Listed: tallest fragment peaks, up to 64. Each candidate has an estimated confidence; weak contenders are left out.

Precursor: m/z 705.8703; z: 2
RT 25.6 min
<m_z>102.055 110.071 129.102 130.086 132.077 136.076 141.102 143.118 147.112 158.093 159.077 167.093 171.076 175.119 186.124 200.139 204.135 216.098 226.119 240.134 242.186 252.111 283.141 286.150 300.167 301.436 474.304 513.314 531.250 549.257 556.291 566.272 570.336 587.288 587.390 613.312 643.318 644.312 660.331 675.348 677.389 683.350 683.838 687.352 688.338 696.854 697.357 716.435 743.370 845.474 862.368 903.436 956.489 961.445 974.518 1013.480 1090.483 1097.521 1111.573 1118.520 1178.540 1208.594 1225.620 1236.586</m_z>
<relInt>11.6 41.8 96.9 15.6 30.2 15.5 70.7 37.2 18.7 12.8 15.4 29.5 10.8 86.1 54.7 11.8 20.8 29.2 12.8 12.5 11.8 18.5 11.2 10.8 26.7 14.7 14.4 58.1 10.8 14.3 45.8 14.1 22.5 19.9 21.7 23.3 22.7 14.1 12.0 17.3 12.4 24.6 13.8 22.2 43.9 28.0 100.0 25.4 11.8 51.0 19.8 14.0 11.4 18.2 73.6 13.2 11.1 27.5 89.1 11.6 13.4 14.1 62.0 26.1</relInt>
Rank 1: [Carbamidomethyl]-KNHEEEISVLR
Certainty: 0.75
Other contenders: K[Carbamidomethyl]NHEEEISVLR - 0.15
The peaks do not settle the modification site.
Protein: Keratin, type I cytoskeletal 19 (A0A3Q2L5E0)
Location: 216-226
Organism: Equus caballus
Labelled peaks for the leading candidate: immonium E at 102.06 | immonium H at 110.07 | y1-NH3 at 158.09 | y1 at 175.12 | b1 at 186.12 | internal-NH at 252.11 | b2-NH3 at 283.14 | b2 at 300.17 | y4 at 474.30 | y9^2+ at 556.29 | b4 at 566.27 | y5 at 587.39 | y10^2+ at 613.31 | parent-NH3^2+ at 697.36 | y6 at 716.44 | y7 at 845.47 | y8 at 974.52 | y9 at 1111.57 | y10-NH3 at 1208.59 | y10 at 1225.62

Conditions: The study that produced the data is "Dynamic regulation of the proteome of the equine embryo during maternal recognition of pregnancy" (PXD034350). The sample was taken from Equus caballus. Experimental condition: material: embryo (conceptus). The digestion used trypsin. Mass spectrometer: Q Exactive HF. Fragmentation method: HCD.